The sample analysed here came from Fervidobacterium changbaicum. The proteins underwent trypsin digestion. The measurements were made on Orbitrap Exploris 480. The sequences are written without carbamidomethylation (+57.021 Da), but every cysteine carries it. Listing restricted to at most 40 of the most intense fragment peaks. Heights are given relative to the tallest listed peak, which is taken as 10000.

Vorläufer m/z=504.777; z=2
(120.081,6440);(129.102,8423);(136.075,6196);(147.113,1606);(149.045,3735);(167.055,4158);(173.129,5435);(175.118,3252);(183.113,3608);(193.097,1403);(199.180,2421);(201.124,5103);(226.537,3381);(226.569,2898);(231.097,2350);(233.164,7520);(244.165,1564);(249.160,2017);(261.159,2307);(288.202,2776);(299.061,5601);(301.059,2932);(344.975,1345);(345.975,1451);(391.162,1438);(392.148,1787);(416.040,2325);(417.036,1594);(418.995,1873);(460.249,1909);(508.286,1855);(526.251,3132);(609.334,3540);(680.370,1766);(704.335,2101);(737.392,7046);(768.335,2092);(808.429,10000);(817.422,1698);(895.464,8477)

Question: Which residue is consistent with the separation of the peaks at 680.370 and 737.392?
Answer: The gap is 57.022, which matches glycine (G), residue mass 57.021.

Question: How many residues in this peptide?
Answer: Residue count: 10.

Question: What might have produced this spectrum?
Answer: LSAGATYVAR (99%)

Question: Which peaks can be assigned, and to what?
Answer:
  136.08 immonium Y
  173.13 a2
  175.12 y1
  183.11 b2-H2O
  201.12 b2
  244.17 a3
  508.29 y4
  609.33 y5
  680.37 y6
  737.39 y7
  808.43 y8
  895.46 y9

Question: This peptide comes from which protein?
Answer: 2-oxoacid:ferredoxin oxidoreductase subunit beta (CBS1_03135, A0ABX5QQT6), residues 163 to 172.